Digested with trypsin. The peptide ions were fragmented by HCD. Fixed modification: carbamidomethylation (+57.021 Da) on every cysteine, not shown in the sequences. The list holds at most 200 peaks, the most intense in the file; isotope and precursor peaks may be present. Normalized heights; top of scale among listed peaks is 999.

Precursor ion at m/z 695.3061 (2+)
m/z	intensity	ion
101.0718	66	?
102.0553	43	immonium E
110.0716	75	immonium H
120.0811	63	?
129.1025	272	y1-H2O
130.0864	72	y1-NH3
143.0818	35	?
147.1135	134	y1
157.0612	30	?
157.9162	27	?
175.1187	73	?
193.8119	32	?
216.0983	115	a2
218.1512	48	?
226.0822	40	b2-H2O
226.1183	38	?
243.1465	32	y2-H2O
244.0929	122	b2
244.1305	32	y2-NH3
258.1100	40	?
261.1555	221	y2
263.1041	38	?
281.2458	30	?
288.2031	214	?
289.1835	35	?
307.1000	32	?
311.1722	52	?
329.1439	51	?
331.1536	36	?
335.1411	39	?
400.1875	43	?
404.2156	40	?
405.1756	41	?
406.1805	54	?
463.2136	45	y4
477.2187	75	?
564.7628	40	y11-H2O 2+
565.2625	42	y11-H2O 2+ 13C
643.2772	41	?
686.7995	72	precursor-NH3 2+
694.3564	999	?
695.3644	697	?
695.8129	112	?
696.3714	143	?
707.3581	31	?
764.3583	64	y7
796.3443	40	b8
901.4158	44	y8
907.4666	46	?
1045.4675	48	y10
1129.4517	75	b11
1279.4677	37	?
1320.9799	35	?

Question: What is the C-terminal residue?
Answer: Residue: lysine (K).

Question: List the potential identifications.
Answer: NETGSHGLMSDNK, 0.99

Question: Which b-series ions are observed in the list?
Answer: b2, b8 and b11.

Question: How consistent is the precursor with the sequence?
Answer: Calculated m/z: 695.3068; error: -1.0 ppm.

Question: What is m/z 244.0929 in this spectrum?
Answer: At m/z 244.0929 the ion is b2, which denotes the first 2 residues (NE), charge 1+.